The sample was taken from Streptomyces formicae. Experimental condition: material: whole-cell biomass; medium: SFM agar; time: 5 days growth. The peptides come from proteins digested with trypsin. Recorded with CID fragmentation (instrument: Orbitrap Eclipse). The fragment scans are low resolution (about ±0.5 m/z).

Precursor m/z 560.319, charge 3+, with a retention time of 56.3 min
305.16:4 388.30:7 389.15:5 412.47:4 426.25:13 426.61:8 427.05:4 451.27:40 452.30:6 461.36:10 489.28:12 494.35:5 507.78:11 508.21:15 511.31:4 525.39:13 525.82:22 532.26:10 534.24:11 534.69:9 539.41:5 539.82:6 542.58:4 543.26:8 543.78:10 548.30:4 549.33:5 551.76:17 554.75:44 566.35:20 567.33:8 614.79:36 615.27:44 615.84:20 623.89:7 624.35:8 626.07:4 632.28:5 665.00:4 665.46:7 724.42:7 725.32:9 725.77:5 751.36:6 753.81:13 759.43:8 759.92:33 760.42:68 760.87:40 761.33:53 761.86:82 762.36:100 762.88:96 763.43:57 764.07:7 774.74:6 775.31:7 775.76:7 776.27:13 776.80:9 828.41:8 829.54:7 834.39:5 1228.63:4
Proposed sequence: (tmtpro)-RFNEYVDK(tmtpro)
Certainty: highly likely
PTMs: a TMTpro tag on the N-terminus and a TMTpro tag on K8
Molecular formula: C64[13C]14H121N15[15N]4O21
Calculated monoisotopic mass: 1677.9336 Da
Bond coverage: 5 of 7
Neutral mass: 1677.935 Da
Residues whose order the peaks leave open: F2-E4
Explained peaks:
305.16 4 n/a
388.30 7 n/a
389.15 5 n/a
412.47 4 n/a
426.25 13 b4^2
426.61 8 n/a
427.05 4 n/a
451.27 40 y1
452.30 6 y1 M+1
461.36 10 b1
489.28 12 n/a
494.35 5 n/a
507.78 11 n/a
508.21 15 b5^2
511.31 4 n/a
525.39 13 n/a
525.82 22 n/a
532.26 10 n/a
534.24 11 n/a
534.69 9 n/a
539.41 5 n/a
539.82 6 n/a
542.58 4 n/a
543.26 8 n/a
543.78 10 n/a
548.30 4 n/a
549.33 5 y2-NH3
551.76 17 n/a
554.75 44 p-H2O^3
566.35 20 y2
567.33 8 y2 M+1
614.79 36 n/a
615.27 44 b7^2
615.84 20 n/a
623.89 7 n/a
624.35 8 n/a
626.07 4 n/a
632.28 5 n/a
665.00 4 n/a
665.46 7 y3
724.42 7 n/a
725.32 9 n/a
725.77 5 n/a
751.36 6 n/a
753.81 13 n/a
759.43 8 n/a
759.92 33 n/a
760.42 68 n/a
760.87 40 n/a
761.33 53 n/a
761.86 82 n/a
762.36 100 n/a
762.88 96 n/a
763.43 57 n/a
764.07 7 n/a
774.74 6 n/a
775.31 7 n/a
775.76 7 n/a
776.27 13 n/a
776.80 9 n/a
828.41 8 y4
829.54 7 n/a
834.39 5 b4-NH3
1228.63 4 b7